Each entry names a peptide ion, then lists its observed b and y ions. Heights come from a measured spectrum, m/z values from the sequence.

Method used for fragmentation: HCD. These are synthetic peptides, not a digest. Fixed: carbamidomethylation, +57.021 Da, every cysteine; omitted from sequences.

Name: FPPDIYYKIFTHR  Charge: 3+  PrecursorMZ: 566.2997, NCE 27
<pre>
175.119,50 [y1]
245.128,120 [b2]
312.178,10 [y2]
337.193,20 [y5²⁺]
413.226,30 [y3]
482.772,10 [y7²⁺]
560.294,90 [y4]
564.303,20 [y8²⁺]
620.846,70 [y9²⁺]
673.378,70 [y5]
678.359,40 [y10²⁺]
726.885,1000 [y11²⁺]
775.412,130 [y12²⁺]
801.473,30 [y6]
964.536,30 [y7]
1127.600,20 [y8]
</pre>

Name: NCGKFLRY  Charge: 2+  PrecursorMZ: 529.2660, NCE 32
<pre>
182.081,580 [y1]
275.081,240 [b2]
332.102,80 [b3]
338.182,140 [y2]
392.229,60 [y6²⁺]
438.729,60 [b7²⁺]
451.266,190 [y3]
472.245,630 [y7²⁺]
598.335,720 [y4]
726.430,180 [y5]
783.451,1000 [y6]
943.482,110 [y7]
</pre>

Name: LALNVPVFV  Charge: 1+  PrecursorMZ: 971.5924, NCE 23
<pre>
265.155,50 [y2]
412.255,80 [b4]
461.276,1000 [y4]
511.324,490 [b5]
560.344,80 [y5]
608.377,40 [b6]
674.387,30 [y6]
707.445,140 [b7]
787.471,30 [y7]
854.513,170 [b8]
</pre>

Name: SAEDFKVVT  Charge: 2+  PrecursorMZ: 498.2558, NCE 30
<pre>
120.066,900 [y1]
159.076,1000 [b2]
219.134,150 [y2]
288.119,110 [b3]
297.186,10 [y5²⁺]
318.202,20 [y3]
339.658,10 [b6²⁺]
389.193,30 [b7²⁺]
403.146,90 [b4]
446.297,110 [y4]
454.740,20 [y8²⁺]
550.214,130 [b5]
593.366,140 [y5]
708.393,200 [y6]
777.378,590 [b7]
837.435,270 [y7]
876.446,220 [b8]
908.472,30 [y8]
</pre>

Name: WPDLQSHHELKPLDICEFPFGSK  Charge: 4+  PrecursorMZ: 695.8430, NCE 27
<pre>
147.113,26 [y1]
234.145,13 [y2]
268.147,39 [y5²⁺]
284.139,26 [b2]
291.166,39 [y3]
399.166,13 [b3]
438.235,26 [y4]
486.218,91 [y8²⁺]
501.233,13 [b8²⁺]
535.287,273 [y5]
542.760,39 [y9²⁺]
566.286,52 [b14³⁺]
603.981,52 [b15³⁺]
622.296,13 [b10²⁺]
639.657,78 [y16³⁺]
657.324,26 [b16³⁺]
682.356,169 [y6]
685.344,39 [y17³⁺]
686.344,26 [b11²⁺]
700.339,26 [b17³⁺]
705.342,117 [y12²⁺]
714.354,26 [y18³⁺]
757.041,13 [y19³⁺]
769.390,26 [y13²⁺]
791.412,26 [b13²⁺]
794.735,156 [y20³⁺]
811.398,156 [y7]
825.932,39 [y14²⁺]
833.078,234 [y21³⁺]
848.926,39 [b14²⁺]
864.400,26 [b7]
865.428,1000 [y22³⁺]
878.753,143 [b22³⁺]
890.453,52 [y15²⁺]
905.468,13 [b15²⁺]
958.982,39 [y16²⁺]
971.429,208 [y8]
1050.004,26 [b17²⁺]
1071.028,13 [y18²⁺]
1084.513,78 [y9]
1123.539,13 [b18²⁺]
1199.540,39 [y10]
1409.677,52 [y12]
</pre>

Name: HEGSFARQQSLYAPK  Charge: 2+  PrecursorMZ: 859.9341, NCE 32
<pre>
147.113,133 [y1]
244.166,1000 [y2]
267.109,300 [b2]
315.203,267 [y3]
478.266,67 [y4]
564.763,133 [b10²⁺]
621.305,400 [b11²⁺]
702.836,433 [b12²⁺]
726.883,133 [y13²⁺]
738.355,600 [b13²⁺]
785.369,33 [b7]
791.405,67 [y14²⁺]
1041.486,33 [b9]
1241.602,100 [b11]
1404.666,133 [b12]
1452.759,67 [y13]
1475.703,267 [b13]
</pre>

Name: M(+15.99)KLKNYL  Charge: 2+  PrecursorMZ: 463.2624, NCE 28
<pre>
132.102,730 [y1]
276.138,470 [b2]
295.165,560 [y2]
389.222,440 [b3]
397.715,1000 [b6²⁺]
517.317,200 [b4]
537.303,480 [y4]
631.360,390 [b5]
650.387,960 [y5]
778.482,230 [y6]
794.423,420 [b6]
</pre>

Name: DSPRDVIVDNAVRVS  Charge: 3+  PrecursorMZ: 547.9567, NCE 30
<pre>
106.050,80 [y1]
203.066,80 [b2]
205.118,30 [y2]
286.127,30 [b5²⁺]
323.188,20 [y6²⁺]
335.661,110 [b6²⁺]
361.219,220 [y3]
380.701,10 [y7²⁺]
392.203,110 [b7²⁺]
430.235,20 [y8²⁺]
441.738,50 [b8²⁺]
456.220,20 [b4]
460.288,590 [y4]
499.251,30 [b9²⁺]
531.325,310 [y5]
556.273,60 [b10²⁺]
571.247,120 [b5]
591.791,70 [b11²⁺]
645.368,440 [y6]
670.315,650 [b6]
719.376,70 [b13²⁺]
720.402,150 [y13²⁺]
760.395,730 [y7]
768.910,20 [b14²⁺]
783.400,1000 [b7]
859.463,260 [y8]
882.468,170 [b8]
997.495,120 [b9]
1111.538,30 [b10]
</pre>